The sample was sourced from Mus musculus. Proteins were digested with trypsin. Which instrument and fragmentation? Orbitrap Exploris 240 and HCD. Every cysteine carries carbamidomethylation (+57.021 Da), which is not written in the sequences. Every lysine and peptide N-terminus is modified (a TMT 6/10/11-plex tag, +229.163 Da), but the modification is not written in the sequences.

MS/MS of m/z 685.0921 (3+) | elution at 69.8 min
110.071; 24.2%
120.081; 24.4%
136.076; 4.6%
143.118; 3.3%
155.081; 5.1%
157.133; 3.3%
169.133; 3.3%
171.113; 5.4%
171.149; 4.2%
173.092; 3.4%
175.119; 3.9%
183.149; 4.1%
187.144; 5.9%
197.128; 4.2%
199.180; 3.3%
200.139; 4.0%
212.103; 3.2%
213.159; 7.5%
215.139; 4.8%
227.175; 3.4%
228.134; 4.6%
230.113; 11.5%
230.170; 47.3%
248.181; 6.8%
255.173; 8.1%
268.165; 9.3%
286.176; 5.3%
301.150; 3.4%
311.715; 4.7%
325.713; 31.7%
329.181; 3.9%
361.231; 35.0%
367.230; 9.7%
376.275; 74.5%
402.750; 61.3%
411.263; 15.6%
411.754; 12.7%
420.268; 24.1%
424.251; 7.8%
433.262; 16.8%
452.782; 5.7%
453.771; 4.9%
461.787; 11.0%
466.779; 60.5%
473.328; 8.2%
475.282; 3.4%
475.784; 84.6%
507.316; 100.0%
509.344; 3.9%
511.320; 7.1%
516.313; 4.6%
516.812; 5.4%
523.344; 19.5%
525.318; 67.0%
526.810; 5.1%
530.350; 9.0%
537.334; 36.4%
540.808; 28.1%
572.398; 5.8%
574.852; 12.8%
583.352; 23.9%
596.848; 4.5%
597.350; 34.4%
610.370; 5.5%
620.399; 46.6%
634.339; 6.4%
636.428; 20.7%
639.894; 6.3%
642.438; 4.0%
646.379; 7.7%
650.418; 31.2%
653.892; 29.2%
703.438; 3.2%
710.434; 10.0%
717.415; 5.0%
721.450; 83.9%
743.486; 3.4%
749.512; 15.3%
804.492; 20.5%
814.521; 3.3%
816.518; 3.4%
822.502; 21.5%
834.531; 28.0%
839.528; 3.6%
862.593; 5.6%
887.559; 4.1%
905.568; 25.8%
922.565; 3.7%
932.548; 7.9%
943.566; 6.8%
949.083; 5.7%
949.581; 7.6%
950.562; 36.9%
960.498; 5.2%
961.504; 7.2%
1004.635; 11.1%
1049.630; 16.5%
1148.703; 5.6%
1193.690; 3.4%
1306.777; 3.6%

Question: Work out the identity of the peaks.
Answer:
mz,ion
376.275,y1
507.316,y2
620.399,y3
834.531,y5
905.568,y6
1004.635,y7
367.230,b1
424.251,b2
537.334,b3
650.418,b4
325.713,b4²⁺
721.450,b5
361.231,b5²⁺
822.502,b6
411.754,b6²⁺
950.562,b7
475.784,b7²⁺
1049.630,b8
525.318,b8²⁺
1148.703,b9
574.852,b9²⁺
610.370,b10²⁺
816.518,y5-H2O
887.559,y6-H2O
703.438,b5-H2O
804.492,b6-H2O
402.750,b6-H2O²⁺
932.548,b7-H2O
466.779,b7-H2O²⁺
516.313,b8-H2O²⁺
509.344,a3
922.565,a7
143.118,GI-CO internal
155.081,AT-H2O internal
171.113,GI internal
173.092,AT internal
187.144,LT-CO internal
197.128,LT-H2O internal
199.180,IL-CO internal
200.139,QV-CO internal
212.103,TQ-H2O internal
215.139,LT internal
227.175,IL internal
228.134,QV internal
230.113,TQ internal
268.165,LAT-H2O internal
286.176,LAT internal
301.150,ATQ internal
329.181,TQV internal
110.071,Imm-H
230.170,cleaved tag
516.812,b8-H2O²⁺+i

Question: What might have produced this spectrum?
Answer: HGILATQVVALTLMK
Estimated probability: 99%

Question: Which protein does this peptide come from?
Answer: L-gulonolactone oxidase (Gulo, P58710), residues 133 to 147.

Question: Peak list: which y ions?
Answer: y1, y2, y3, y5, y6 and y7.

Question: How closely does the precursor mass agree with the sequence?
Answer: theoretical_mz=685.0918; error=+0.5 ppm.

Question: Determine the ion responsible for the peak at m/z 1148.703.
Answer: The identity of the m/z 1148.703 peak is b9: the first 9 residues (HGILATQVV), charge 1+.